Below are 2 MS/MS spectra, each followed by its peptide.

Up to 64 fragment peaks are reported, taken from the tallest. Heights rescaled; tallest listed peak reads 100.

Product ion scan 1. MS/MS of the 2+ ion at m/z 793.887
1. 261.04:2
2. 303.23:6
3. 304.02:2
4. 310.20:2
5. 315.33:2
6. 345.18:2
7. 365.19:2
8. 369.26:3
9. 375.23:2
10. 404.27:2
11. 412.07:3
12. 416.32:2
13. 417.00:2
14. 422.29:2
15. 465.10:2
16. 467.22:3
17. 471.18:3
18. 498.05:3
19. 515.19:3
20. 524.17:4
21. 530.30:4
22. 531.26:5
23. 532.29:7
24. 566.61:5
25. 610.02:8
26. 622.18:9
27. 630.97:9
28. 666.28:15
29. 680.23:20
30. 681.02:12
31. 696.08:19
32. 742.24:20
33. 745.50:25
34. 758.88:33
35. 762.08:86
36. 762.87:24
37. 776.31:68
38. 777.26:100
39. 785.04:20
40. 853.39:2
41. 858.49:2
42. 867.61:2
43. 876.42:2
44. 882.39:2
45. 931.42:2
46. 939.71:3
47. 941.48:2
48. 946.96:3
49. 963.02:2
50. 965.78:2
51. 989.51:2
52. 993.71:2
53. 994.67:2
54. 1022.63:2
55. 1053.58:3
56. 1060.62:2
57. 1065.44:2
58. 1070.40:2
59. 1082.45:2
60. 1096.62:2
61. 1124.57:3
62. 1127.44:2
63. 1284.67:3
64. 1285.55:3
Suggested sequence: LTTFANQVM[Oxidation]M[Oxidation]DRK [95%]
Modifications: oxidation on M9 and oxidation on M10 | Chemical formula: C66H111N19O22S2 | Bonds covered: 5 of 12 | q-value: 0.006
Identified fragments: 303.23: y2; 776.31: b7; 785.04: p-H2O++; 858.49: b8-NH3; 1022.63: b9; 1053.58: y8; 1124.57: y9; 1284.67: b11

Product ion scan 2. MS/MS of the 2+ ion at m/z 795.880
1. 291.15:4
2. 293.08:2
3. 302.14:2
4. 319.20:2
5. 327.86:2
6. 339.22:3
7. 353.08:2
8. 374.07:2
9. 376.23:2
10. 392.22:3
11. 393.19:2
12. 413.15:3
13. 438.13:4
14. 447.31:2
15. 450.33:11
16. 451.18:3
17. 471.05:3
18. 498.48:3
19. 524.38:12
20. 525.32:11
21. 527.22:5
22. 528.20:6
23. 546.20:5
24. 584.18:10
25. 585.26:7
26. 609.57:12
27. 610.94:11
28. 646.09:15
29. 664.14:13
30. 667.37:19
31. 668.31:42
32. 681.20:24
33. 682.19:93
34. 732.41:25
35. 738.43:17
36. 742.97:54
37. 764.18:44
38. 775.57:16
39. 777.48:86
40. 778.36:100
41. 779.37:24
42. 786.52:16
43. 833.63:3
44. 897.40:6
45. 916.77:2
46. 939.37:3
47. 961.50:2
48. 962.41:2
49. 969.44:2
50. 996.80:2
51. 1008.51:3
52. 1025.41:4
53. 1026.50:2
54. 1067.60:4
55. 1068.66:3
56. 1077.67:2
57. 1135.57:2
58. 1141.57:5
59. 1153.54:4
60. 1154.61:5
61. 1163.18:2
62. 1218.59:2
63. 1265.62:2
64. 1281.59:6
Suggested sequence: VPIQQQQM[Oxidation]GDTSSR [90%]
Modifications: oxidation on M8 | Chemical formula: C63H107N21O25S | Bonds covered: 6 of 13 | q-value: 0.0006
Identified fragments: 438.13: b4; 450.33: y4; 451.18: y4 13C; 897.40: y8; 969.44: b8; 1025.41: y9; 1135.57: y10-H2O; 1141.57: b10; 1153.54: y10; 1281.59: y11

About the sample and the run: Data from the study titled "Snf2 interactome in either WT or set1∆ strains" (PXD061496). Source species: Saccharomyces cerevisiae. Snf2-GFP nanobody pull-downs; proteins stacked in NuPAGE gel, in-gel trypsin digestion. Proteins were proteolysed with trypsin. Tandem mass spectra were obtained on Orbitrap Fusion. Fragment masses are of low resolution, good to about 0.5 m/z.